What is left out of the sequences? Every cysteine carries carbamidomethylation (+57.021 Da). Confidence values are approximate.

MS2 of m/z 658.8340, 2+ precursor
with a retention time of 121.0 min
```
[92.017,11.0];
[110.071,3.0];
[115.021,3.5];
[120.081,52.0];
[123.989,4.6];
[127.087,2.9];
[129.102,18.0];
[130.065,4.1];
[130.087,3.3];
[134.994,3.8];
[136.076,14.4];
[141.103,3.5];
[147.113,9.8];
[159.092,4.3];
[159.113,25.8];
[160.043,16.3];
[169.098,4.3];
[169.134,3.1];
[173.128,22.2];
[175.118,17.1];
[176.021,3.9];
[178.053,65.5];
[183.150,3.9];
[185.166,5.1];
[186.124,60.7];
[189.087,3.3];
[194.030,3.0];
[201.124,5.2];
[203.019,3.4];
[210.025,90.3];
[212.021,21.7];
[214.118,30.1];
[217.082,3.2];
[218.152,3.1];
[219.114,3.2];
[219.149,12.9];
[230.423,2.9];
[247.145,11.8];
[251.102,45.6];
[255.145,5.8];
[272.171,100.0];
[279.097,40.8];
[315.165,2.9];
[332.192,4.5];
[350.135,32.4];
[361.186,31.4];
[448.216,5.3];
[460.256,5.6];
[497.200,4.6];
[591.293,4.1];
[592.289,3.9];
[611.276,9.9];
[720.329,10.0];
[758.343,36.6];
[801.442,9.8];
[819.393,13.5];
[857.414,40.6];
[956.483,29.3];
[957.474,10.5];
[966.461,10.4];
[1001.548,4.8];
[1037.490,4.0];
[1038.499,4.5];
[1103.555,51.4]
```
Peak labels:
mz,ion
175.118,y1 +R
448.216,y4 +SGE
611.276,y5 +Y
758.343,y6 +F
857.414,y7 +V
1103.555,y9 +FV
214.118,b2 +NV
361.186,b3 +F
460.256,b4 +V
956.483,b8
186.124,a2
120.081,F immonium
136.076,Y immonium
Best match: NVFVVFYSGER (firm)
Modifications: none
Formula: C62H89N15O17
Theoretical neutral mass: 1315.6561 Da
Measured neutral mass: 1315.653 Da
Stretches of unproven order: N1-V2, G9-E10

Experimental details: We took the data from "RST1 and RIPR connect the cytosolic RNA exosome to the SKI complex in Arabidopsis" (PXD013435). The sample was prepared from Arabidopsis thaliana. Recorded for this sample: strain: Col-0; material: flower buds. The peptides come from proteins digested with trypsin. Mass spectrometer used: Q Exactive.